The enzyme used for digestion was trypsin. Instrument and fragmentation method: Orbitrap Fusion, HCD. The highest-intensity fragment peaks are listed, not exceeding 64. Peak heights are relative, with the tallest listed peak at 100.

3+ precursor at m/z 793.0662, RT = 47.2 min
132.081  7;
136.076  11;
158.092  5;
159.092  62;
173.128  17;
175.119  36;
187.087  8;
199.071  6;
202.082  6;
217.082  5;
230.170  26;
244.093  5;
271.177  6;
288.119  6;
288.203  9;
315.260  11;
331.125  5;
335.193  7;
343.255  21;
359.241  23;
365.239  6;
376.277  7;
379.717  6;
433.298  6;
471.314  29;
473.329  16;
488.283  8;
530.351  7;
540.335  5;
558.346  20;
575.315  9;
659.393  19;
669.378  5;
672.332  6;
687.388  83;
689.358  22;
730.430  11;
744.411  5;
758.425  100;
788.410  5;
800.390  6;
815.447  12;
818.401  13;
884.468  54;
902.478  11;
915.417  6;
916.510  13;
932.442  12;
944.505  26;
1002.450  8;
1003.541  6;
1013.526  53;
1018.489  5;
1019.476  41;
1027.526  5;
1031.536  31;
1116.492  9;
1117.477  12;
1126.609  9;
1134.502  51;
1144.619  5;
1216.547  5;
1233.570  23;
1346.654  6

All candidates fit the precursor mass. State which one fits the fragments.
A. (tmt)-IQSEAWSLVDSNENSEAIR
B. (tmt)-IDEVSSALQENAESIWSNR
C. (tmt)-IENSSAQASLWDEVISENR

Result: A, (tmt)-IQSEAWSLVDSNENSEAIR. Number of matched b and y ions: 20 for A, 2 for B and 2 for C.

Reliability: 99%
Ions assigned:
175.12  y1
288.20  y2
359.24  y3
488.28  y4
575.32  y5
689.36  y6
818.40  y7
932.44  y8
1019.48  y9
1134.50  y10
1233.57  y11
1346.65  y12
343.26  b1
471.31  b2
558.35  b3
687.39  b4
758.43  b5
944.51  b6
1031.54  b7
1144.62  b8
158.09  y1-NH3
271.18  y2-NH3
672.33  y6-NH3
800.39  y7-H2O
915.42  y8-NH3
1002.45  y9-NH3
1116.49  y10-H2O
1117.48  y10-NH3
1216.55  y11-NH3
540.34  b3-H2O
669.38  b4-H2O
1013.53  b7-H2O
1126.61  b8-H2O
315.26  a1
530.35  a3
659.39  a4
730.43  a5
916.51  a6
1003.54  a7
199.07  SE-H2O internal
202.08  SN internal
217.08  SE internal
244.09  NE internal
288.12  SEA internal
331.13  SNE internal
159.09  imm(W)
230.17  intact tag